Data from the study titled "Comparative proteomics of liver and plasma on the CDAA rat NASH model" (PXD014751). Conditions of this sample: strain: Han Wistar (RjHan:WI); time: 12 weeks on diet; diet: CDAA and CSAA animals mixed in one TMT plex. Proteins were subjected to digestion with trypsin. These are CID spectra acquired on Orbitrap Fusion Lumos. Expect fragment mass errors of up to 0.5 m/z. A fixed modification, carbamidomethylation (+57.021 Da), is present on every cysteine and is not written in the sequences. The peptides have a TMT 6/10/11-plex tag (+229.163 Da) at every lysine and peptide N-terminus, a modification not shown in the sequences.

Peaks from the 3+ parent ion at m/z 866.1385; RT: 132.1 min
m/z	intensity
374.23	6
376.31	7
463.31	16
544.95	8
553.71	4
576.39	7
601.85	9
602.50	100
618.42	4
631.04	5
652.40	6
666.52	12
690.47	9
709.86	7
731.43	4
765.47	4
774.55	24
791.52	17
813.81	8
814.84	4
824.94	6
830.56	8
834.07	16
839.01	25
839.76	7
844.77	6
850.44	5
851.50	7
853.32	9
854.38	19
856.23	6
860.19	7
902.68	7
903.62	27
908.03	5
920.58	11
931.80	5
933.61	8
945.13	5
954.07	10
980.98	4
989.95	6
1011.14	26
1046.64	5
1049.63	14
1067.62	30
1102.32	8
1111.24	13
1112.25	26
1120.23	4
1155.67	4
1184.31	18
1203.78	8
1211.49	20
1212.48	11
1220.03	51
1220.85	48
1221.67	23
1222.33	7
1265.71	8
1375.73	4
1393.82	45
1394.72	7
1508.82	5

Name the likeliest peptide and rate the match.
GSPFLKDGASEEETNLSK - almost certain, 99%

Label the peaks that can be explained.
ion	m/z
b2	374.23
y1	376.31
y2	463.31
b6^2+	544.95
y3	576.39
b7^2+	602.50
b4	618.42
b8^2+	631.04
b9^2+	666.52
y4	690.47
b5	731.43
b11^2+ or y5-17	774.55
y5	791.52
b12^2+	839.01
precursor-18^3+	860.19
b13^2+	903.62
y6	920.58
y13^2+	933.61
b14-18^2+	945.13
b14^2+	954.07
b15^2+	1011.14
y7	1049.63
b16^2+	1067.62
b17^2+	1111.24
y16^2+	1112.25
y17^2+	1155.67
b7	1203.78
y9	1265.71
y11-18	1375.73
y11	1393.82
y11 13C	1394.72
y12	1508.82

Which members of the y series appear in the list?
y1, y2, y3, y4, y5, y6, y7, y9, y11, y12, y13, y16 and y17.

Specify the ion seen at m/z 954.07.
Peak at m/z 954.07, assigned b14^2+: the first 14 residues (GSPFLKDGASEEET), charge 2+.

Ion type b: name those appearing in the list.
b2, b4, b5, b6, b7, b8, b9, b12, b13, b14, b15, b16 and b17.

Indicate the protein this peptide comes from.
Carboxylesterase 1D (Ces1d, P16303), residues 475 to 492; it is shared, with other genes numbering 2.